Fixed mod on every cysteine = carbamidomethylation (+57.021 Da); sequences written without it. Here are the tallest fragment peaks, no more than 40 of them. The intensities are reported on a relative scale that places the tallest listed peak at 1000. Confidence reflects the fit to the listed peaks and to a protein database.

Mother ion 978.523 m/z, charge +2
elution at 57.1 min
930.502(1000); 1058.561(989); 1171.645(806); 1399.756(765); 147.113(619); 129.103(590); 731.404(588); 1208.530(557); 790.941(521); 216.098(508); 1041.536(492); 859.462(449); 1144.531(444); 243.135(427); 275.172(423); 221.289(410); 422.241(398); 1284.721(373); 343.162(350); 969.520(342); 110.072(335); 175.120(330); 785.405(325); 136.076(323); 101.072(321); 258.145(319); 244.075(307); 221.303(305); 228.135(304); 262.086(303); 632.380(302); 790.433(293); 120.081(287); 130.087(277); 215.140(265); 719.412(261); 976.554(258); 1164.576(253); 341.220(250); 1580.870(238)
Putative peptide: LESQVDLLQAQSQQLQK, 99%
Modified residues: none
Molecular formula: C83H142N24O30
Calculated mass: 1955.0324 Da
Share of listed intensity explained: 62%
Backbone bonds with an ion: 10 of 16
From protein: Centrosomal protein of 164 kDa (CEP164, Q9UPV0)
Species: Homo sapiens
Neutral mass: 1955.031 Da
Order not fixed by the main ion series: L1-E2, S3-V5, S12-L15
Explained peaks:
930.502(1000) = y8; 1058.561(989) = y9; 1171.645(806) = y10; 1399.756(765) = y12; 147.113(619) = y1; 129.103(590) = y1-H2O; 731.404(588) = y6; 1208.530(557) = ?; 790.941(521) = ?; 216.098(508) = internal SQ; 1041.536(492) = y9-NH3; 859.462(449) = y7; 1144.531(444) = ?; 243.135(427) = b2; 275.172(423) = y2; 221.289(410) = ?; 422.241(398) = ?; 1284.721(373) = y11; 343.162(350) = internal QVD; 969.520(342) = precursor-H2O++; 110.072(335) = ?; 175.120(330) = ?; 785.405(325) = b7; 136.076(323) = ?; 101.072(321) = Imm-Q; 258.145(319) = y2-NH3; 244.075(307) = ?; 221.303(305) = ?; 228.135(304) = internal QV; 262.086(303) = ?; 632.380(302) = ?; 790.433(293) = ?; 120.081(287) = ?; 130.087(277) = y1-NH3; 215.140(265) = a2; 719.412(261) = ?; 976.554(258) = ?; 1164.576(253) = ?; 341.220(250) = ?; 1580.870(238) = ?

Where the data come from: Sample species: Homo sapiens. Recorded for this sample: material: kidney tissue; method: LC-MS/MS, Q Exactive HF. Proteins were cut into peptides with trypsin. Fragmented by HCD.